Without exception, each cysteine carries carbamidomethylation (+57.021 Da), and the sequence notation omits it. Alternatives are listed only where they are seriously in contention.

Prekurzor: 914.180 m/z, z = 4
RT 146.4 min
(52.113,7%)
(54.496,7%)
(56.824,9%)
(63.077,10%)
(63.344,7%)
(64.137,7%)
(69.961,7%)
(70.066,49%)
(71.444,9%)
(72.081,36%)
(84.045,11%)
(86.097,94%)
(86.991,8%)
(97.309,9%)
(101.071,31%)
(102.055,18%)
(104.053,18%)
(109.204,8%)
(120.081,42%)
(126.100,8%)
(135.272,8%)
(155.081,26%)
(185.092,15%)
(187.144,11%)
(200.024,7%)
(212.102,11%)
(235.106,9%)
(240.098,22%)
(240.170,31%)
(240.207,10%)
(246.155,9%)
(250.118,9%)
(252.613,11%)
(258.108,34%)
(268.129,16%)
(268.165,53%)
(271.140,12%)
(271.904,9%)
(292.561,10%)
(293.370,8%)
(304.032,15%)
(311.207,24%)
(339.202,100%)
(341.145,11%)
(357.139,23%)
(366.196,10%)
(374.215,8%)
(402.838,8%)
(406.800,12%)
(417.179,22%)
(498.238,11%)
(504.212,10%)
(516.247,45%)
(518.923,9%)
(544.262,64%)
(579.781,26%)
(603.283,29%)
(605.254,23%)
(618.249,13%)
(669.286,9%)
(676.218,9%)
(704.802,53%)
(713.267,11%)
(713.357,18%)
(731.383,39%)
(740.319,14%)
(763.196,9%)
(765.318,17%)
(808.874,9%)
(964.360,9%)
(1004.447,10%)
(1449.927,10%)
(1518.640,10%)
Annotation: 246.155 = y2 +AR, 374.215 = y3 +Q, 731.383 = y6 +PM[+15.9949]L, 366.196 = y6 2+, 544.262 = y10 2+, 579.781 = y11 2+ +A, 713.357 = y14 2+ +PGI, 212.102 = b2 +NP, 341.145 = b3 +E, 618.249 = b5 +NY, 765.318 = b6 +F, 268.165 = int. PGI, 271.140 = int. QAA, 339.202 = int. PGIA, 357.139 = int. PSGD, 417.179 = int. PSTM, 516.247 = int. PSTMV, 70.066 = immonium P, 72.081 = immonium V, 84.045 = immonium E-H2O, 86.097 = immonium L/I, 101.071 = immonium Q, 102.055 = immonium E, 104.053 = immonium M, 120.081 = immonium F
Assignment: NPENYFSDIEQAAFSPSTMVPGIAPSGDPM[+15.9949]LQAR [0.90]
Chemical formula: C159H241N41O54S2
Theoretical neutral mass: 3652.6814 Da
Explained intensity: 55%
Backbone bonds with an ion: 10 of 33
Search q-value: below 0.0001
Organism: Cryptococcus neoformans
Neutral mass: 3652.691 Da

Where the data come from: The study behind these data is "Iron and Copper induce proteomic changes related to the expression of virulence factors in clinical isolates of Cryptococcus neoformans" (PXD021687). Sample source (organism): Cryptococcus neoformans VNI. Sample details: strain: clinical isolate 2807 (VNI); material: cytoplasmic protein extract of yeast cells; medium: minimal medium. The peptides result from digestion with trypsin. The mass spectrometer was Q Exactive HF.